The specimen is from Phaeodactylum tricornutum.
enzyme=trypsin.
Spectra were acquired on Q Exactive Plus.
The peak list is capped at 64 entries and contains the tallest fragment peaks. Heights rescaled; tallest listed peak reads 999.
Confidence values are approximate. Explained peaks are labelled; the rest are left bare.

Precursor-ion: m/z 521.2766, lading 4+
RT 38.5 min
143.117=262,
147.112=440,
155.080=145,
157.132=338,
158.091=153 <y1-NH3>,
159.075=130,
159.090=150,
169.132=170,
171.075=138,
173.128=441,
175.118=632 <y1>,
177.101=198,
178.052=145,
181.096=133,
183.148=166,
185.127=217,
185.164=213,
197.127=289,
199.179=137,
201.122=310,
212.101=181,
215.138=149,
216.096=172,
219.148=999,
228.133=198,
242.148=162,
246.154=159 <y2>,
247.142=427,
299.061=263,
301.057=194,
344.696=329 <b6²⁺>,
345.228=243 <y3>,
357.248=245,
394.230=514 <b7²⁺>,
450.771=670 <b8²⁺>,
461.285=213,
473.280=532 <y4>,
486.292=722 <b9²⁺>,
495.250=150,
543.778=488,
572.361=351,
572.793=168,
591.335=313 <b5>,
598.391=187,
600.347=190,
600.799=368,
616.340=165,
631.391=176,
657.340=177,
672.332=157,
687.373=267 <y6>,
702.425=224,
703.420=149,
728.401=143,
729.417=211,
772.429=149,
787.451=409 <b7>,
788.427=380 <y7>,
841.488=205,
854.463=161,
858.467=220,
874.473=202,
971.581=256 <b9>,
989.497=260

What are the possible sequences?
1. HRPTVPVLAYC(+57.02)TDVQVAR (prob. 0.99)

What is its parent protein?
Pyruvate kinase (PTTT1_LOCUS19982, A0A8J9TBN6), residues 460 to 477.

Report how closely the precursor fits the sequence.
Calculated m/z 521.2783 implies an error of -3.2 ppm.

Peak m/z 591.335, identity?
m/z 591.335 represents b5, namely the first 5 residues (HRPTV), charge 1+.

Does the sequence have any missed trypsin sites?
Count: 0.